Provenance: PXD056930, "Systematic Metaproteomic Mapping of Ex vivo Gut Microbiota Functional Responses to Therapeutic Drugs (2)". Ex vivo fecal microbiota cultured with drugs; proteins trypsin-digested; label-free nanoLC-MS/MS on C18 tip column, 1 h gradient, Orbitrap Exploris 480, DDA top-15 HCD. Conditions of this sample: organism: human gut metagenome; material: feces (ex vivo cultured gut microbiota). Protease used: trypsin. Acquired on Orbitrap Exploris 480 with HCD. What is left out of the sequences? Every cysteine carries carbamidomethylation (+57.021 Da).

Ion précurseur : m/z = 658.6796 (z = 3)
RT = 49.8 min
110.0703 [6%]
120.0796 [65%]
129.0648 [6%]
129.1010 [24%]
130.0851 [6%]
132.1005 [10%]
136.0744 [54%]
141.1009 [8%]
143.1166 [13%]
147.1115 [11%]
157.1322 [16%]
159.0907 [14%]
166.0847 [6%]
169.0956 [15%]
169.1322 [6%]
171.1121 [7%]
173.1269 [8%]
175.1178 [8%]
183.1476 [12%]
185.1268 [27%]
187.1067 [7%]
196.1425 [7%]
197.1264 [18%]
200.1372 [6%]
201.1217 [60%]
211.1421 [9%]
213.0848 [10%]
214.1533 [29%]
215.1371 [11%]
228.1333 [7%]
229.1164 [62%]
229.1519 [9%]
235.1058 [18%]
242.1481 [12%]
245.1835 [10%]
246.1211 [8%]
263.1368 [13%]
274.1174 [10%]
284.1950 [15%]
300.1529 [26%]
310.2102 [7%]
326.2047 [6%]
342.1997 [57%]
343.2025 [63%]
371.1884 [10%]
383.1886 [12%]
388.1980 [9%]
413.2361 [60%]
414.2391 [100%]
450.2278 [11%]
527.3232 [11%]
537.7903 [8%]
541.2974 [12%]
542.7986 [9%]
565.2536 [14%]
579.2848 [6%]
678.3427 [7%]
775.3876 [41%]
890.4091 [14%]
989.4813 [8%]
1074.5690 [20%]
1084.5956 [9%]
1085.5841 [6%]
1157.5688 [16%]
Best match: DIAALGIYPAVDPLDSTSR, probability 99%
Chemical formula: C87H140N22O30
Matched intensity: 34%
Bond coverage: 12 of 18
Measured neutral mass: 1973.017 Da
Residues whose order the peaks leave open: D1-I2, L5-G6, I7-Y8, P9-A10, S16-S18
Matched peaks: 136.0744 = immonium Y | 175.1178 = y1 | 201.1217 = a2 | 229.1164 = b2 | 242.1481 = ALG internal | 284.1950 = LGI internal | 300.1529 = b3 | 371.1884 = b4 | 383.1886 = PAVD internal | 388.1980 = y7 2+ | 450.2278 = y4 | 541.2974 = b6 | 565.2536 = y5 | 579.2848 = y11 2+ | 678.3427 = y6 | 775.3876 = y7 | 890.4091 = y8 | 989.4813 = y9 | 1084.5956 = b11 | 1157.5688 = y11